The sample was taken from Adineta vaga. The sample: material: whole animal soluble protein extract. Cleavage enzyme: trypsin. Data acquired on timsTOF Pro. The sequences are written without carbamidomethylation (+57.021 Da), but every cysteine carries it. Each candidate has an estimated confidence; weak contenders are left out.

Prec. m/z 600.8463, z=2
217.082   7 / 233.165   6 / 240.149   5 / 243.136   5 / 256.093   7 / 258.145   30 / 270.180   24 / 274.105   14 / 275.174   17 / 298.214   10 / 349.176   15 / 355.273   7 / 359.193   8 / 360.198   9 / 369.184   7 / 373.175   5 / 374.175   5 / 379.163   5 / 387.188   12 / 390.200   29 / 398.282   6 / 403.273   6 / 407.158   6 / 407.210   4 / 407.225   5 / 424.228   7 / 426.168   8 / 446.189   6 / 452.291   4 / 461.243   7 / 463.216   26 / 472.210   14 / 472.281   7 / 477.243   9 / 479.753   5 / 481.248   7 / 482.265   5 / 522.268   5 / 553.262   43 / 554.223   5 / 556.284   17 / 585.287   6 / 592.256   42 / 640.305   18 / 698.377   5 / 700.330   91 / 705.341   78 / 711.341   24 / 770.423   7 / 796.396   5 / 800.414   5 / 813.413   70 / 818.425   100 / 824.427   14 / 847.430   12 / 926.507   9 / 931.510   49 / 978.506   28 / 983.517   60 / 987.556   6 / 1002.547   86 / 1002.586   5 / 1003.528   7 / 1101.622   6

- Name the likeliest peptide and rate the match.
  VVAILLENDSK
Probability: 99%

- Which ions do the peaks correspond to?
  b3	270.180
internal AIL	298.214
y3	349.176
y4-NH3	446.189
y4	463.216
y5	592.256
y6	705.341
y7-H2O	800.414
y7	818.425
y8	931.510
y9	1002.547
y10	1101.622

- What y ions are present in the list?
  y3, y4, y5, y6, y7, y8, y9 and y10.

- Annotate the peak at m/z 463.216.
  What appears at m/z 463.216 is y4, namely the last 4 residues (NDSK), charge 1+.

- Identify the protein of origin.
  Ankyrin (EDS130_LOCUS17704, A0A814KWN2, Adineta ricciae), residues 160 to 170; the same sequence is also encoded elsewhere (other genes: 21).